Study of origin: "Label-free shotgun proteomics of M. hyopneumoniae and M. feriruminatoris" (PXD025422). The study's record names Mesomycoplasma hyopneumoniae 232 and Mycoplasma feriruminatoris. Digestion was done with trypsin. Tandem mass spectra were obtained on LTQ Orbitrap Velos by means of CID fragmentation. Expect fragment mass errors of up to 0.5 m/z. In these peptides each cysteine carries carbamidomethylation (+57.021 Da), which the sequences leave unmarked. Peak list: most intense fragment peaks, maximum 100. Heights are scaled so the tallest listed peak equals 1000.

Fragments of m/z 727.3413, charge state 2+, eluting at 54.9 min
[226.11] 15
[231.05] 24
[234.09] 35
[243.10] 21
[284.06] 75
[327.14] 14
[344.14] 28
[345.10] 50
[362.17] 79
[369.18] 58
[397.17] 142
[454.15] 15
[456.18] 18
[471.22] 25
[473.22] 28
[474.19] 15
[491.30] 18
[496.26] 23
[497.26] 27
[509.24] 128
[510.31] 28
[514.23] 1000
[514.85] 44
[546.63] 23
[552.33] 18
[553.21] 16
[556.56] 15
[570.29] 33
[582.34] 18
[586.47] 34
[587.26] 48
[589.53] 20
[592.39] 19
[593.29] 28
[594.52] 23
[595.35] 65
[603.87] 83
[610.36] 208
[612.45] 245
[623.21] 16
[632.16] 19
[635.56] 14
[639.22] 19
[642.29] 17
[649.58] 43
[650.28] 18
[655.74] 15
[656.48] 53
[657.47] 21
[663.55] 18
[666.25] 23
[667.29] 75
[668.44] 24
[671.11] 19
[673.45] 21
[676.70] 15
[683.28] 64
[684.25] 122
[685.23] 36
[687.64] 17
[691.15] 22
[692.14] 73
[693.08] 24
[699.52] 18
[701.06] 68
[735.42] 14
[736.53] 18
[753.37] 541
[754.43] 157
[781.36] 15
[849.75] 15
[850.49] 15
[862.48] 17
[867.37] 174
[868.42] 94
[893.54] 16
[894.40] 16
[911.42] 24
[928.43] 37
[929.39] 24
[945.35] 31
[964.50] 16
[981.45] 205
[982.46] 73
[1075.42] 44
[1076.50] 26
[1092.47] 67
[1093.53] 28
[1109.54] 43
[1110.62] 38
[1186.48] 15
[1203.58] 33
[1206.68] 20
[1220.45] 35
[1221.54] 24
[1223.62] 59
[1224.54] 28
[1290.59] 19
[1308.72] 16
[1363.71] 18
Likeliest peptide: TENQNNPFFQSK 0.99
PTMs: none
Formula: C63H92N18O22
Intensity explained: 45%
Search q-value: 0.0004
Precursor neutral mass: 1452.668 Da
Residues whose order the peaks leave open: T1-E2, P7-F8, S11-K12
Fragment annotation: {"231.05": "b(2)", "234.09": "y(2)", "344.14": "y(3)-H2O", "362.17": "y(3)", "473.22": "b(4)", "509.24": "y(4)", "510.31": "y(4) 13C", "570.29": "b(5)-NH3", "587.26": "b(5)", "612.45": "y(10)++", "683.28": "b(6)-H2O", "684.25": "b(6)-NH3", "685.23": "b(6)-NH3 13C", "753.37": "y(6)", "754.43": "y(6) 13C", "867.37": "y(7)", "868.42": "y(7) 13C", "928.43": "b(8)-NH3", "929.39": "b(8)-NH3 13C", "945.35": "b(8)", "981.45": "y(8)", "982.46": "y(8) 13C", "1075.42": "b(9)-NH3", "1076.50": "b(9)-NH3 13C", "1109.54": "y(9)", "1110.62": "y(9) 13C", "1203.58": "b(10)-NH3", "1220.45": "b(10)", "1221.54": "b(10) 13C", "1223.62": "y(10)", "1224.54": "y(10) 13C"}